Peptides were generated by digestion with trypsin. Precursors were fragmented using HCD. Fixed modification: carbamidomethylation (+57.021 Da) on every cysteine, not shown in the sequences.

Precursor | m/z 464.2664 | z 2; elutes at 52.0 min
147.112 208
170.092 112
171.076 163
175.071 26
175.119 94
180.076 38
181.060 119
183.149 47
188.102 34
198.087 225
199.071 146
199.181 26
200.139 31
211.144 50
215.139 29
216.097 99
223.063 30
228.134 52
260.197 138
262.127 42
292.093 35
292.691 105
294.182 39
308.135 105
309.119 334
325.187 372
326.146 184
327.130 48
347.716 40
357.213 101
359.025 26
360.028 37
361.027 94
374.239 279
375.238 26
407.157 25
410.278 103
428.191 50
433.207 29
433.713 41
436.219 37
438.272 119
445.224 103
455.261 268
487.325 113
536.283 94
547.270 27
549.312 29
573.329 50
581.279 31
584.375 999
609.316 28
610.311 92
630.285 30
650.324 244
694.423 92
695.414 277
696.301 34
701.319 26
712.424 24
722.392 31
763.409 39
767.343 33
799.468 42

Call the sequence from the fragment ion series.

Precursor m/z 464.2664, charge 2+, neutral mass 926.518 Da.

We read the y series from the C-terminus, starting from water plus a proton (19.018):
y1 147.112: +128.094 = K
y2 260.197: +113.085 = L/I
y3 374.239: +114.042 = N
y4 487.325: +113.086 = L/I
y5 584.375: +97.050 = P
y7 799.468: +215.093 = maybe N + T, or Q + S; order not shown
Step from the last y ion to MH+: 128.06 = Q

Partial sequence: Q[215.093 Da]PLNLK. L is written for L/I.

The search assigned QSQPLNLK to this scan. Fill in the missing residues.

215.093: SQ, 215.091 by calculation
Peptide mass: 926.519 Da (calculated).

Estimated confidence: 0.99
Peak assignments: y1 at 147.11, int PL-CO at 183.15, a2 at 188.10, b2-H2O at 198.09, b2-NH3 at 199.07, int LN-CO at 200.14, int PL at 211.14, b2 at 216.10, int LN at 228.13, y2 at 260.20, y5^2+ at 292.69, int PLN at 325.19, b3-H2O at 326.15, b3-NH3 at 327.13, y3-NH3 at 357.21, y3 at 374.24, int PLNL at 438.27, parent-H2O^2+ at 455.26, y4 at 487.33, b5-H2O at 536.28, y5 at 584.38, b6-H2O at 650.32, b7-H2O at 763.41, y7 at 799.47